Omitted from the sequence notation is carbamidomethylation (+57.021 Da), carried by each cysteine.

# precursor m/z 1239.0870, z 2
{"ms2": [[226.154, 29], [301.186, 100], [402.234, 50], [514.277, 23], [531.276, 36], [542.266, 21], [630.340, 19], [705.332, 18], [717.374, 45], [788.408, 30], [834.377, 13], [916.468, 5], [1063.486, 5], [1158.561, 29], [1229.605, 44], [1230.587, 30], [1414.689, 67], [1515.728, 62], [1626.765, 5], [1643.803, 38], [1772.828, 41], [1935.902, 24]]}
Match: ALGGGWYEQTGQANQQASVETPKG, 0.98
Mods: none
Theoretical neutral mass: 2476.1619 Da
Error: -1.0 ppm
Intensity explained: 100%
Backbone bonds with an ion: 14 of 23
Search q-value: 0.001
Species: Pseudomonas putida
Neutral mass: 2476.159 Da
Peak annotations: int(PK) = 226.154; y3 = 301.186; y4 = 402.234; a6 = 514.277; y5 = 531.276; b6 = 542.266; y6 = 630.340; b7 = 705.332; y7 = 717.374; y8 = 788.408; b8 = 834.377; y9 = 916.468; b10 = 1063.486; y11 = 1158.561; y12 = 1229.605; parent-NH3++ = 1230.587; y14 = 1414.689; y15 = 1515.728; y16-NH3 = 1626.765; y16 = 1643.803; y17 = 1772.828; y18 = 1935.902

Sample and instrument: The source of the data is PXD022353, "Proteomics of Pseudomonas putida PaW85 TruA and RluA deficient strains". The sample originates from Pseudomonas putida KT2440. Sample details: strain: PaW85 (KT2440 isogenic); material: whole cells; genotype: rluA deletion; medium: M9 glucose + casamino acids; time: mid-log phase. The protease used was trypsin. Instrument used: LTQ Orbitrap XL.